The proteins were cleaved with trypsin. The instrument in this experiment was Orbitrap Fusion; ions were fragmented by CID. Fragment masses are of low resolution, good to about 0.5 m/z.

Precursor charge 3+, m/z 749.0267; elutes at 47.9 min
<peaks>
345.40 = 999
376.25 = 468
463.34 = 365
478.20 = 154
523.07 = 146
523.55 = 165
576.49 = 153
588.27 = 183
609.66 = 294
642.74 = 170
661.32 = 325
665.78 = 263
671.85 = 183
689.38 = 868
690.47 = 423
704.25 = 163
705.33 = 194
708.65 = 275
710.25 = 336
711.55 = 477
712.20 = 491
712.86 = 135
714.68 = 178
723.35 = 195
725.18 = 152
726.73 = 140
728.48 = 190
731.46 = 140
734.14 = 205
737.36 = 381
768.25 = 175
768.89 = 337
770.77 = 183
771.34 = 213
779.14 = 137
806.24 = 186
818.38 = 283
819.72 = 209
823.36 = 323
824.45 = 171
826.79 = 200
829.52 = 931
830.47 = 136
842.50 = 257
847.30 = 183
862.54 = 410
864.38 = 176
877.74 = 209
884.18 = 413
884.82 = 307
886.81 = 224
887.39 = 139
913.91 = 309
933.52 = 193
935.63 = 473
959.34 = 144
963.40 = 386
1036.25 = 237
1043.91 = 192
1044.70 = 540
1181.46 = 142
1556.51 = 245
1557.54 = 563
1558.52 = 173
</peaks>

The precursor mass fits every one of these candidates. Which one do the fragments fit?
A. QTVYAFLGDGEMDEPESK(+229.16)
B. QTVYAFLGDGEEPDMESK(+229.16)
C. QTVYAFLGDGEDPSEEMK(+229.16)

Chosen: A (QTVYAFLGDGEMDEPESK(+229.16)). Matches (b and y ions) = 14 for A, 11 for B and 8 for C.

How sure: very high, 99%
Peak identities: 345.40 y4^2+ | 689.38 y4 | 712.20 y11^2+ | 935.63 b17^2+ | 376.25 y1 | 690.47 y4 iso1 | 463.34 y2 | 710.25 b6 | 823.36 b7 | 818.38 y5 | 1556.51 b14 | 877.74 y14^2+ | 705.33 b13-18^2+ | 933.52 y6 | 714.68 b13^2+ | 768.25 y12^2+ | 824.45 b7 iso1 | 959.34 y15^2+ | 1181.46 b11 | 779.14 b14^2+